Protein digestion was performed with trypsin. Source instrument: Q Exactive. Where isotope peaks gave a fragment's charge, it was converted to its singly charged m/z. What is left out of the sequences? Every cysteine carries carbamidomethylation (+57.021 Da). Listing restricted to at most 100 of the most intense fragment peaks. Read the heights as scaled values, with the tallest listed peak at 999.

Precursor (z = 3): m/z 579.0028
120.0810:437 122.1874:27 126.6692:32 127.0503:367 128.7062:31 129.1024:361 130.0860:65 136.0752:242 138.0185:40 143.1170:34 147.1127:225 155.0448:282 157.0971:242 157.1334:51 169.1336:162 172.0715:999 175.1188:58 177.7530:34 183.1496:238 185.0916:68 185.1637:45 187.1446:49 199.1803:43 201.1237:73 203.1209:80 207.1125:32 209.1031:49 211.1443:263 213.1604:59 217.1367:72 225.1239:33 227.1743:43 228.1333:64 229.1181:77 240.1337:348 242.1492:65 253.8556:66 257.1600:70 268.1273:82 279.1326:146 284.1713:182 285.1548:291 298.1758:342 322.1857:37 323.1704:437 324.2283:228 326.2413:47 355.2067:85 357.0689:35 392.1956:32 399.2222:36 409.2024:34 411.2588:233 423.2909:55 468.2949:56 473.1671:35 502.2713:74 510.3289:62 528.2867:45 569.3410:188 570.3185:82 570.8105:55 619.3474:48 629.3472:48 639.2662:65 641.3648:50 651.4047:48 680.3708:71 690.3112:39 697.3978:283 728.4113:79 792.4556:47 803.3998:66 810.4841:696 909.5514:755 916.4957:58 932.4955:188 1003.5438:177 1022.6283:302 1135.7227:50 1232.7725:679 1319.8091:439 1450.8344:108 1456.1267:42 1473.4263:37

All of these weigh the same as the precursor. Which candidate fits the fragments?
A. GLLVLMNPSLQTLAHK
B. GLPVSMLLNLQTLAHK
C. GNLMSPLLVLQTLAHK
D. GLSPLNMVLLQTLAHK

Answer: C, GNLMSPLLVLQTLAHK. Matched b and y fragment ions: 7 for A, 8 for B, 15 for C and 8 for D.

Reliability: confident, 99%
Identified fragments:
147.11 → y1 +K
284.17 → y2 +H
355.21 → y3 +A
468.29 → y4 +L
569.34 → y5 +T
697.40 → y6 +Q
810.48 → y7 +L
909.55 → y8 +V
1022.63 → y9 +L
1135.72 → y10 +L
1232.77 → y11 +P
1319.81 → y12 +S
1450.83 → y13 +M
172.07 → b2 +GN
285.15 → b3 +L
129.10 → y1-H2O
130.09 → y1-NH3
680.37 → y6-NH3
651.40 → y12-H2O²⁺
155.04 → b2-NH3
268.13 → b3-NH3
257.16 → a3
157.10 → internal SP-CO
183.15 → internal PL-CO
185.09 → internal SP
185.16 → internal LV-CO
199.18 → internal LL-CO
209.10 → internal AH
211.14 → internal PL
213.16 → internal LV
227.17 → internal LL
228.13 → internal NL
242.15 → internal LQ
298.18 → internal SPL
322.19 → internal LAH
324.23 → internal PLL
326.24 → internal LLV
411.26 → internal SPLL